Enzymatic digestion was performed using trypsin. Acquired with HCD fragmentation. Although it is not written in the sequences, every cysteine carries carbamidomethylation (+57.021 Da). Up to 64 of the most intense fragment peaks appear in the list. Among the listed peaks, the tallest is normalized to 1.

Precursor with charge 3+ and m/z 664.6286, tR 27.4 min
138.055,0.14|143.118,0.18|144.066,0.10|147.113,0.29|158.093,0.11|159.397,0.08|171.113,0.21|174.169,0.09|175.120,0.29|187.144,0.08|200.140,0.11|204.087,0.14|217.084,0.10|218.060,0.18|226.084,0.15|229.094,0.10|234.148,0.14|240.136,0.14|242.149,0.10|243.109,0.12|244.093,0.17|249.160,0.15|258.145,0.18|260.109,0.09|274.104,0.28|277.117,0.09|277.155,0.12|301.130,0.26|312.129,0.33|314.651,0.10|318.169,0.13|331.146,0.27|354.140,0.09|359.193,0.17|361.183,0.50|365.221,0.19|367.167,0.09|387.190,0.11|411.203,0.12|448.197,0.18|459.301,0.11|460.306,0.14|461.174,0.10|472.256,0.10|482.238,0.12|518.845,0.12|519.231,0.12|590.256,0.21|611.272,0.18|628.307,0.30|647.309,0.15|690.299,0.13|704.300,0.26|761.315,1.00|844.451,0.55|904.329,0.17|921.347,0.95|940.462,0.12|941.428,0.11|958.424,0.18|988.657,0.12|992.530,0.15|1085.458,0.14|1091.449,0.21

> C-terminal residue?
The residue is arginine (R).

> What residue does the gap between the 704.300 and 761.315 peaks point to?
A difference of 57.015 is observed; it matches glycine (G), residue mass 57.021.

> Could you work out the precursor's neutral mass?
Mass (neutral) 1990.864 Da, computed as (m/z − 1.00728) × 3.

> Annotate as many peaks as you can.
y1 +R at 175.120 | y3 +GE at 361.183 | y5 +ND at 590.256 | y6 +N at 704.300 | y7 +G at 761.315 | y8 +C at 921.347 | y8^2 at 461.174 | y10 +GL at 1091.449 | b2 +VA at 171.113 | b3 +S at 258.145 | b6 +QNQ at 628.307 | b9 +LCG at 958.424 | y1-NH3 at 158.093 | y8-NH3 at 904.329 | b3-H2O at 240.136 | b5-H2O at 482.238 | b6-NH3 at 611.272 | b9-NH3 at 941.428 | a2 at 143.118 | CG internal at 218.060 | NN internal at 229.094 | QL internal at 242.149 | QN internal at 243.109 | LCG internal at 331.146

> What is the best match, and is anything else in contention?
- VASQNQLCGLCGNNDGER (prob. 0.99)

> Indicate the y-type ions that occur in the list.
y1, y3, y5, y6, y7, y8 and y10.

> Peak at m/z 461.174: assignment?
Ion y8^2 is the peak at m/z 461.174: the last 8 residues (CGNNDGER), charge 2+.

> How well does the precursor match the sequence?
Error in ppm: +2.7 (calculated m/z 664.6268).

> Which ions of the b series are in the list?
b2, b3, b6 and b9.